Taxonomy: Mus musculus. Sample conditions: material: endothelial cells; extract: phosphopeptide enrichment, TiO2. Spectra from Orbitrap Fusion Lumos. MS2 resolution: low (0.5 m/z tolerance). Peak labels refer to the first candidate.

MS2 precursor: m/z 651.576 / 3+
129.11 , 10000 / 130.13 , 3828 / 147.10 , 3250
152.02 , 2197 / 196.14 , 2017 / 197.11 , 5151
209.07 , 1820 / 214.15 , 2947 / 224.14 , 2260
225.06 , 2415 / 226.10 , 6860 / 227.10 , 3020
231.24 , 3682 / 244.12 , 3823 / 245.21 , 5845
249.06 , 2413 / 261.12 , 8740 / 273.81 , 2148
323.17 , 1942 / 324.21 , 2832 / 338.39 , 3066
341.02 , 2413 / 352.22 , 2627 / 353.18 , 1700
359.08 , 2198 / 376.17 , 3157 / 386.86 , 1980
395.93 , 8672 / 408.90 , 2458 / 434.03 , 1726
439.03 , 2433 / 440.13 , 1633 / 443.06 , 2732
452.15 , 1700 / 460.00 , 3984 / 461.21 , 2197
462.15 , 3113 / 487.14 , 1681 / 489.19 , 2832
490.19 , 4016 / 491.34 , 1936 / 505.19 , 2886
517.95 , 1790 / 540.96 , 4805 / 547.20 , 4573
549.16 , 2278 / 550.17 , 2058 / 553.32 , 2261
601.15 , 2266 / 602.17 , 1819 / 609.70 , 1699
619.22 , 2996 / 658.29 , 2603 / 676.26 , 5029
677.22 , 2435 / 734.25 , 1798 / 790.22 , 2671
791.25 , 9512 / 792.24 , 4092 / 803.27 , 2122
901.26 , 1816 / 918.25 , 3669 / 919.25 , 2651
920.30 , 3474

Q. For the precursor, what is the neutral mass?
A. The value is 1951.706 Da, the product of (m/z − 1.00728) and 3.

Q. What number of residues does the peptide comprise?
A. The peptide has 16 residues.

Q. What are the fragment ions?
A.
147.10 → y(1)
261.12 → y(2)
376.17 → y(3)
505.19 → y(4)
734.25 → y(6)
901.26 → y(7)
129.11 → y(1)-18
487.14 → y(4)-18
803.27 → y(7)-98
224.14 → b(2)-18
225.06 → b(2)-17
352.22 → b(3)-18
489.19 → b(4)-18
214.15 → a(2)
601.15 → y(5)-18 or b(10)-18^2+
676.26 → b(12)-98^2+ or b(6)-17

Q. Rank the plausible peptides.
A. QLQHGEDEDS[+79.9663]DNEDNK, confident

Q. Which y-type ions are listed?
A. y1, y2, y3, y4, y6 and y7.

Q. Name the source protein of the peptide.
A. Myb-binding protein 1A (Mybbp1a, Q7TPV4), residues 713 to 728.

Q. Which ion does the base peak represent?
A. m/z 129.11 is assigned as y(1)-18, that is, the last residue (K), charge 1+ after loss of water.